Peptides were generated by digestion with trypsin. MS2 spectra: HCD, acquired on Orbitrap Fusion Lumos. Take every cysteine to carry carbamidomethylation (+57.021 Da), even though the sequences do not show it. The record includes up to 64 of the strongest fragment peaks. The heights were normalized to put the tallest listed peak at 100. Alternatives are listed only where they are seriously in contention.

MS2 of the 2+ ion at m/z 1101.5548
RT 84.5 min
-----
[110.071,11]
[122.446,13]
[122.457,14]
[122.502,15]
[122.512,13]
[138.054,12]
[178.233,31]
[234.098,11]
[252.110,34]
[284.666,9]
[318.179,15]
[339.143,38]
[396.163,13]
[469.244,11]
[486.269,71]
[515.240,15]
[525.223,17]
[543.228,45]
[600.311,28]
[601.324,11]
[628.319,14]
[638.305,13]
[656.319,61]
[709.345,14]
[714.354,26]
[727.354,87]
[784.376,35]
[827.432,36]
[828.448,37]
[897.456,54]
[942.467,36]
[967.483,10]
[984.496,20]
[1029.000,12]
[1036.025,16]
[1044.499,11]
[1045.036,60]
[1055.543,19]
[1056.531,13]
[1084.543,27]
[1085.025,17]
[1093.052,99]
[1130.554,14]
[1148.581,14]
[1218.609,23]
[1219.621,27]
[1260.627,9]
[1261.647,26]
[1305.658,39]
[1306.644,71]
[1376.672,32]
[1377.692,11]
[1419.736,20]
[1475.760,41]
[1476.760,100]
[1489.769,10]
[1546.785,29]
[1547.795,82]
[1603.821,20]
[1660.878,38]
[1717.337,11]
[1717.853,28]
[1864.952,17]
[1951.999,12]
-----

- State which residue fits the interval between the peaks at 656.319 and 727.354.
  The observed gap, 71.035, agrees with the residue mass of alanine (A), 71.037.

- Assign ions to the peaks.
  parent-NH3^2+: 1093.052
b8: 727.354
y5: 486.269
b7: 656.319
b10: 897.456
b6: 543.228
y14: 1475.760
y12: 1305.658
b4: 339.143
y8: 827.432
y9: 942.467
b9: 784.376
b3: 252.110
y15: 1546.785
y6: 600.311
y11 isotope: 1219.621
y7: 714.354
y11: 1218.609
b11: 984.496
y10: 1055.543
b6-H2O: 525.223
y20-NH3^2+: 1036.025
y3: 318.179
a6: 515.240
a7: 628.319
b8-H2O: 709.345
b7-H2O: 638.305
b5: 396.163
y5-NH3: 469.244
imm. H: 110.071
b3-H2O: 234.098
y19-NH3^2+: 967.483
b13: 1260.627

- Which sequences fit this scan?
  {"GGHSGFLAGLSYLDLNNPAGNK": "very high, 99%"}

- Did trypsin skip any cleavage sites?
  The peptide contains none.

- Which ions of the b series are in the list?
  b3, b4, b5, b6, b7, b8, b9, b10, b11 and b13.